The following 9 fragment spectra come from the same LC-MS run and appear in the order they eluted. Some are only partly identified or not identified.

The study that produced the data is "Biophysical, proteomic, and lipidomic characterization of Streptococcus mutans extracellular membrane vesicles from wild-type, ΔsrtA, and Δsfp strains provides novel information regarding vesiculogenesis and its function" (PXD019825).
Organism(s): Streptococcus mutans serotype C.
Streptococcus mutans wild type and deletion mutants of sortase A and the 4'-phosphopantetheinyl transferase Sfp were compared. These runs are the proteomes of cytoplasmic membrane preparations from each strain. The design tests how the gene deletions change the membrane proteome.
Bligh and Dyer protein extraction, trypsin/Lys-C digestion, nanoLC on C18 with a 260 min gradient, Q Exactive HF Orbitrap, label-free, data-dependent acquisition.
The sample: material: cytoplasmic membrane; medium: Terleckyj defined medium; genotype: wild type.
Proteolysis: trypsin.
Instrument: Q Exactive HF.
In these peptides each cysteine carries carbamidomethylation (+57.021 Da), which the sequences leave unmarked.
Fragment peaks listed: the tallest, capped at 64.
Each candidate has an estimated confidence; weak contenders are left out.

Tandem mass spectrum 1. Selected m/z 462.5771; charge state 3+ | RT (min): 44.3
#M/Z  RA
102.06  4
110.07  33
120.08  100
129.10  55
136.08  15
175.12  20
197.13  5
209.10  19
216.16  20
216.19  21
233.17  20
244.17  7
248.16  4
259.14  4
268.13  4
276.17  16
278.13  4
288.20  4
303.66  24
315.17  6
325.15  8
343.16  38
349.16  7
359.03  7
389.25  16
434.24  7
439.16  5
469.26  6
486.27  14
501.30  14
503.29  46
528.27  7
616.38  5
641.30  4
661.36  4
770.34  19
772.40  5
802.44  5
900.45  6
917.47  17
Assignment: FLAHN(deam)GEINTLR
Reliability: 99%
Runners-up: nothing close
Fragment ions:
102.06  Imm-E
110.07  Imm-H
120.08  Imm-F
175.12  y1
209.10  internal AH
233.17  a2
288.20  y2
389.25  y3
439.16  internal HN(deam)GE
469.26  b4
486.27  y4-NH3
503.29  y4
616.38  y5
641.30  b6
770.34  b7
802.44  y7
900.45  y8-NH3
917.47  y8

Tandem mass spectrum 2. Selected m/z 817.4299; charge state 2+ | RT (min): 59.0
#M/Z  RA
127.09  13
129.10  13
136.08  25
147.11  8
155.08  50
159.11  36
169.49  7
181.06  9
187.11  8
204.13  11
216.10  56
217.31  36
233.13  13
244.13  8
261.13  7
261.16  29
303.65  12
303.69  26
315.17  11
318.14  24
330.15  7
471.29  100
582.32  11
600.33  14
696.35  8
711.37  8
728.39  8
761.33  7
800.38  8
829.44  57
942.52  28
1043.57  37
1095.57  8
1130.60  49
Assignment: SVGPYSTITQQ(deam)PLGGK
Reliability: 98%
Runners-up: nothing close
Fragment ions:
127.09  internal GP-CO
129.10  y1-H2O
136.08  Imm-Y
147.11  y1
155.08  internal GP
159.11  a2
187.11  b2
204.13  y2
244.13  b3
261.16  y3
318.14  internal GPY
471.29  y5
600.33  y6
711.37  y7-NH3
728.39  y7
829.44  y8
942.52  y9
1043.57  y10
1130.60  y11

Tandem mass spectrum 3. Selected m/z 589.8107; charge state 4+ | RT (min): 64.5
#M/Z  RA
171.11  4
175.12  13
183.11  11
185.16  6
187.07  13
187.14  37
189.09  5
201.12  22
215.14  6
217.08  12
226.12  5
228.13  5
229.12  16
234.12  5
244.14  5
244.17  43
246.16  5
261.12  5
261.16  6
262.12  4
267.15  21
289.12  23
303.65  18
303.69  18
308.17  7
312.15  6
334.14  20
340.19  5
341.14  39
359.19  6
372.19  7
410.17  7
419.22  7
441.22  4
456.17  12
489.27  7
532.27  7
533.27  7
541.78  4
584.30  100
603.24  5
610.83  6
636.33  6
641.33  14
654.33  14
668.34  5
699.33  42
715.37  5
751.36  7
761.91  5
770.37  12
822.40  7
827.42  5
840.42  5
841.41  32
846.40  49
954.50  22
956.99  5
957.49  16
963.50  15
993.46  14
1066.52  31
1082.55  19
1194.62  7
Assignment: LGHVTAIHDHPELIADFVENK selected as M+1
Reliability: 90%
Runners-up: nothing close
Fragment ions:
171.11  b2
261.16  y2
308.17  b3
372.19  y3-H2O
489.27  y4
532.27  b10-H2O^2
636.33  y5
654.33  b12^2
751.36  y6
822.40  y7

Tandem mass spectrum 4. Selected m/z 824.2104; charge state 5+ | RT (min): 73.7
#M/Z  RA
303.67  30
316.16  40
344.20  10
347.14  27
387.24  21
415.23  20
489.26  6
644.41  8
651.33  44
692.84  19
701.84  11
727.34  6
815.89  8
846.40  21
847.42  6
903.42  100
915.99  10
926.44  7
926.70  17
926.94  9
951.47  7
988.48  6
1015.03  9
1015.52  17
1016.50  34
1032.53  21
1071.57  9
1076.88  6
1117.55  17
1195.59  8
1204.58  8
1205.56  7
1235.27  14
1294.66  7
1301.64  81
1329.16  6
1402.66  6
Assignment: APFVGTGMEYQAAHDSGAAIIAQHNGKVVYSDADKIEVR selected as M+1
Reliability: 40%
Runners-up: APFVGTGMEYQAAHDSGAAIIAQHN(deam)GKVVYSDADKIEVR, probability 15%; something unlisted, probability 45%
Fragment ions for the leading candidate:
316.16  b3
344.20  internal PFV
347.14  internal GTGM
387.24  a4
415.23  b4
644.41  y5
1015.03  y18^2
1015.52  y18^2+i
1032.53  y9
1071.57  y19^2
1195.59  y10
1294.66  y11
1402.66  b28-H2O^2

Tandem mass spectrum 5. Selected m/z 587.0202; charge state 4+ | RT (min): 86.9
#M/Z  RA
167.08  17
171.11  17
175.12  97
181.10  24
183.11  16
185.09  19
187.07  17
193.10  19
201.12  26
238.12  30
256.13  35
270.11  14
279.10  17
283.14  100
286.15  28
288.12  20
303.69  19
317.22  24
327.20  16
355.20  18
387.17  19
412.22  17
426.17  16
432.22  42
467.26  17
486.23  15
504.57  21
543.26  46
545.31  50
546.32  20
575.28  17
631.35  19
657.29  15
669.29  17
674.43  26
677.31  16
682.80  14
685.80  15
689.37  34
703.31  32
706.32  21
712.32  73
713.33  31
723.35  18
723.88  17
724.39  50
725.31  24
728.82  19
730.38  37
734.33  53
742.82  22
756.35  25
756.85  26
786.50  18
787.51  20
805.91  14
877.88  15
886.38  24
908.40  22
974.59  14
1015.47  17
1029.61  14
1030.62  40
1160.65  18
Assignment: MPSAVGYQPTLATEMGQLQER with a calcium ion in place of two protons (+37.947 Da); the site is not settled
Reliability: 90%
Runners-up: nothing close
Fragment ions:
175.12  y1
238.12  internal PSA-H2O
256.13  internal PSA
286.15  y2-H2O
355.20  internal PSAV
387.17  b4
412.22  internal PSAVG
432.22  y3
486.23  b5
543.26  b6
545.31  y4
575.28  internal PSAVGY
657.29  y11^2
706.32  b7
730.38  y6
756.35  y13^2
756.85  y13^2+i
1015.47  y18^2

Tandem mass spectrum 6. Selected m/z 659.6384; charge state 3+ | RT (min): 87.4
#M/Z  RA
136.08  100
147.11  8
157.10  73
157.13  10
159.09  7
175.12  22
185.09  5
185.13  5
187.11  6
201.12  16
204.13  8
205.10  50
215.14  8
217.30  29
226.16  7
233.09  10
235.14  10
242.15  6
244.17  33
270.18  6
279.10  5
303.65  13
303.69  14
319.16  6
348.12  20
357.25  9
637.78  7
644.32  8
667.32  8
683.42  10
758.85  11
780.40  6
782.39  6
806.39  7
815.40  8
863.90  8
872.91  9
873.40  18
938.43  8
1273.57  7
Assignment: TMDIGGDKELPYFDLPK + a calcium ion in place of two protons (+37.947 Da) (site open)
Reliability: 90%
Runners-up: nothing close
Fragment ions:
136.08  Imm-Y
147.11  y1
205.10  a2
226.16  y2-H2O
233.09  b2
244.17  y2
348.12  b3
357.25  y3
644.32  y10^2
758.85  y13^2
806.39  y14-H2O^2
815.40  y14^2
863.90  y15-H2O^2
872.91  y15^2
938.43  y16^2

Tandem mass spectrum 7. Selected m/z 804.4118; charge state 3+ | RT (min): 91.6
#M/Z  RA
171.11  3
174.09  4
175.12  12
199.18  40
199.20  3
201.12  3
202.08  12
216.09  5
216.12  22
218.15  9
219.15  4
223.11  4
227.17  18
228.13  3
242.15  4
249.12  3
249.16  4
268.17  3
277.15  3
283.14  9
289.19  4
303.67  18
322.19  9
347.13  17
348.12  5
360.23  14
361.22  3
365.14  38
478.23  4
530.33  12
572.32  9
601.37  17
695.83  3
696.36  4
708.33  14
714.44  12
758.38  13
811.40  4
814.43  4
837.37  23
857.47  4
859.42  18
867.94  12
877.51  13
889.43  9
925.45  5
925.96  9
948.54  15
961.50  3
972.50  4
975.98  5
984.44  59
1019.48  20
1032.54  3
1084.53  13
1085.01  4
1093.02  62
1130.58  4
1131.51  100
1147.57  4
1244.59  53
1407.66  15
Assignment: not identified

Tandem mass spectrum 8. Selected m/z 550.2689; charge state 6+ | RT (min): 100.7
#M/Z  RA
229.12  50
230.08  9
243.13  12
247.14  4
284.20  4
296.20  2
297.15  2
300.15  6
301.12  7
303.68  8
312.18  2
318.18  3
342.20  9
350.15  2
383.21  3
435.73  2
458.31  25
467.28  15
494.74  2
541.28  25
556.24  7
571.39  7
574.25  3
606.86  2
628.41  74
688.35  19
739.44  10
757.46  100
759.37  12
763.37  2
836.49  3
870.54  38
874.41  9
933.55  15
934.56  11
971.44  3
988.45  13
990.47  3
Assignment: ESKNDPELGKYWASLGDGIFVNDAFGTAHR selected as M+2
Reliability: 60%
Runners-up: something unlisted, probability 40%
Fragment ions:
312.18  y2
383.21  y3
494.74  y9^2
541.28  y5
556.24  b5-H2O
574.25  b5
688.35  y6
874.41  y8
971.44  y9-NH3
988.45  y9

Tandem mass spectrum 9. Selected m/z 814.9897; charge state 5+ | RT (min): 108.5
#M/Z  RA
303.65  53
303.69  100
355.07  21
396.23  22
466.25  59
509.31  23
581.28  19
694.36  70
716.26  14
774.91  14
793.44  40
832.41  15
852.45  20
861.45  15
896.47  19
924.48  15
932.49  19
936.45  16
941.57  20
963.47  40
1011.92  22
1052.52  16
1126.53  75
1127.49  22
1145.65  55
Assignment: NKIIAETGAGQHGVATATAAALFDMECTIYMGEEDVKR selected as M+2
Reliability: 35%
Runners-up: N(deam)KIIAETGAGQHGVATATAAALFDMECTIYMGEEDVKR selected as M+1, probability 20%; something unlisted, probability 45%
Fragment ions for the leading candidate:
774.91  b16^2
832.41  y7
852.45  b18-NH3^2
896.47  b19^2
963.47  y8
1011.92  y16^2
1126.53  y9